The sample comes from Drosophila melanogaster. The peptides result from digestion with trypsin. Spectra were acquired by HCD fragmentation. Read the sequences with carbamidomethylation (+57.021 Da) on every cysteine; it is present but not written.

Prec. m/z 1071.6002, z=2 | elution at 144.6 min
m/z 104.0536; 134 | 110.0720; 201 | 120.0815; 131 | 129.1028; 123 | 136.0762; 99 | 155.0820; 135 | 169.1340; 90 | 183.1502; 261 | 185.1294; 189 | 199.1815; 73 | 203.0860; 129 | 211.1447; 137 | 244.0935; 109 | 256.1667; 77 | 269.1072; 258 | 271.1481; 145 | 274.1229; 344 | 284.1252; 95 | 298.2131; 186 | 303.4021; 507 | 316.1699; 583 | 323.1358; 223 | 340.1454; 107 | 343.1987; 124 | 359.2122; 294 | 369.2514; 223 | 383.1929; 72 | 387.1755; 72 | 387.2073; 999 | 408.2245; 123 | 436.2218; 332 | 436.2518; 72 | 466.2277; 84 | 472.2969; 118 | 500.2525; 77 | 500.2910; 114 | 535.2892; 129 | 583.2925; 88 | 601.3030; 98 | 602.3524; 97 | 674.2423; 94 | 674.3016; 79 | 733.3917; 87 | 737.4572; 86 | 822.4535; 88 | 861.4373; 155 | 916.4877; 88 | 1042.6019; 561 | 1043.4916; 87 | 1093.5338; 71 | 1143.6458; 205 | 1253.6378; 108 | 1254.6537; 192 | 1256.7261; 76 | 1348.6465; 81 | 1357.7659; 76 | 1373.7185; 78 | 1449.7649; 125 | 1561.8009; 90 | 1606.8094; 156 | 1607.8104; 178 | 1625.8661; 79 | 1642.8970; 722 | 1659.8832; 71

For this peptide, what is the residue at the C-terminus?
Residue: lysine (K).

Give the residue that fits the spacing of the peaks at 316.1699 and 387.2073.
The peaks are 71.0374 apart, matching alanine (A) with residue mass 71.0371.

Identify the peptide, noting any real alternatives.
IAMAIPGMTLTPVLMNVLEK [near certain, 99%]

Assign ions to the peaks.
602.3524 (y(5)); 733.3917 (y(6)); 1042.6019 (y(9)); 1143.6458 (y(10)); 1256.7261 (y(11)); 1642.8970 (y(15)); 185.1294 (b(2)); 316.1699 (b(3)); 387.2073 (b(4)); 500.2910 (b(5)); 129.1028 (y(1)-H2O); 1625.8661 (y(15)-NH3); 359.2122 (a(4)); 472.2969 (a(5)); 274.1229 (int(AMA)); 500.2525 (int(PGMTL)); 601.3030 (int(PGMTLT)); 104.0536 (immonium M)

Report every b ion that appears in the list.
b2, b3, b4 and b5.